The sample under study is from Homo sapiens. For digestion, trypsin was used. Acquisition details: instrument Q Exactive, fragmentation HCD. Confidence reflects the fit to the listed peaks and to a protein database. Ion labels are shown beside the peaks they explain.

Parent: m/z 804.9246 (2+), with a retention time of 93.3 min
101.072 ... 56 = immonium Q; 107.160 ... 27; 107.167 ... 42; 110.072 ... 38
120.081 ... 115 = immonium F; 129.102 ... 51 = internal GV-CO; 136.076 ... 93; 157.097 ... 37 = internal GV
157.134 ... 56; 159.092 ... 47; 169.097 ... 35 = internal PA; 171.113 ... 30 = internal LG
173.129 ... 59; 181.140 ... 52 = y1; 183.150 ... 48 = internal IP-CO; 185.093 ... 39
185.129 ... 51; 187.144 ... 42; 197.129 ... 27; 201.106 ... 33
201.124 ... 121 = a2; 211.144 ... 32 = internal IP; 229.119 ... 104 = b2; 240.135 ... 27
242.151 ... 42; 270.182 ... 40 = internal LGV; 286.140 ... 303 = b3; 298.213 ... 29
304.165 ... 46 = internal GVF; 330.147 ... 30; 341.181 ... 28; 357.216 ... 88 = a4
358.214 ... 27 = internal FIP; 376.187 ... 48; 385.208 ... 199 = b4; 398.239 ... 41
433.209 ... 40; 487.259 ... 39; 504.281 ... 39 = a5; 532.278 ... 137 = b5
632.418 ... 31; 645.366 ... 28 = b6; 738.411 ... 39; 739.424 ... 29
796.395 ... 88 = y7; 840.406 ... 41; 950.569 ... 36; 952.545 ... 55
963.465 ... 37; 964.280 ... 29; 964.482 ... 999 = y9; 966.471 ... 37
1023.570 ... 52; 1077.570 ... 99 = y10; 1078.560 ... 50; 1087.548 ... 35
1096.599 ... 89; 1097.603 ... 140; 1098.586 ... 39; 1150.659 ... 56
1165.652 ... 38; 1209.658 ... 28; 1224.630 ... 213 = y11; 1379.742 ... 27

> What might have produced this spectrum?
DLGVFIPAPMAQGMR(+6)
Conf.: 99%

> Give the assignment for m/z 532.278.
Ion: b5. m/z: 532.278. Corresponds to the first 5 residues (DLGVF), charge 1+.